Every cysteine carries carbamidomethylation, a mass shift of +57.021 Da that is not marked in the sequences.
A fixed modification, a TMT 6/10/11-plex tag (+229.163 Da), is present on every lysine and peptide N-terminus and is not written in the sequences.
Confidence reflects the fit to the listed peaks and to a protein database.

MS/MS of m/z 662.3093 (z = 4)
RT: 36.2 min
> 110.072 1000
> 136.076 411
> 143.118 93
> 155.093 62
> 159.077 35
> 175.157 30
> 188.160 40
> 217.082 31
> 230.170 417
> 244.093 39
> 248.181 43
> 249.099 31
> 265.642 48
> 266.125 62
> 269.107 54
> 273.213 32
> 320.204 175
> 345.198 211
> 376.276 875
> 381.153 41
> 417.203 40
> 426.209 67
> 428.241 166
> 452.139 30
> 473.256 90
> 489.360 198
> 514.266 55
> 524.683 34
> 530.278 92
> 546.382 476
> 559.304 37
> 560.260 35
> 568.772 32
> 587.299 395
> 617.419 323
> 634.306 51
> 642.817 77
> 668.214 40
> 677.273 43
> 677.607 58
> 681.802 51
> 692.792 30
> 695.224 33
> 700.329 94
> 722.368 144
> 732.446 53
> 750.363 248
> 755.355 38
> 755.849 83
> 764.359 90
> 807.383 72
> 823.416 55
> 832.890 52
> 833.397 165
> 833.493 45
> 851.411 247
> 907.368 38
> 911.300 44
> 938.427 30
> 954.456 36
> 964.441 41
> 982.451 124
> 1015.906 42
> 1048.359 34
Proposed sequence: DQGGYTMHQDQEGDTDAGLK, carrying a sodium ion in place of a proton (+21.982 Da) at an undetermined site - 90%
Species: Homo sapiens | Observed mass: 2645.208 Da
Ion assignments: y1 +K = 376.276 | y2 +L = 489.360 | y3 +G = 546.382 | y4 +A = 617.419 | y5 +D = 732.446 | y6 +T = 833.493 | y8^2 +GD(+21.98) = 514.266 | y10^2 +QE = 642.817 | y11^2 +D = 700.329 | y12^2 +Q = 764.359 | y13^2 +H = 832.890 | b1 +D = 345.198 | b2 +Q = 473.256 | b3 +G = 530.278 | b4 +G = 587.299 | b5 +Y = 750.363 | b6 +T = 851.411 | b7 +M = 982.451 | b8^2 +H = 560.260 | b10^2 +QD = 681.802 | b14^2 = 907.368 | y10-17^2 = 634.306 | y12-18^2 = 755.355 | y12-17^2 = 755.849 | b6-18 = 833.397 | b7-18 = 964.441 | a4 = 559.304 | a5 = 722.368 | a6 = 823.416 | a7 = 954.456 | int TD = 217.082 | int QD = 244.093 | int HQ = 266.125 | int MH = 269.107 | int HQD = 381.153 | int QEGD(+21.98) = 452.139 | immonium H = 110.072 | immonium Y = 136.076 | whole tag = 230.170

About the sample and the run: Derived from Homo sapiens. Sample conditions: treatment: in vitro phosphorylation by ZAP70. Digestion enzyme: trypsin.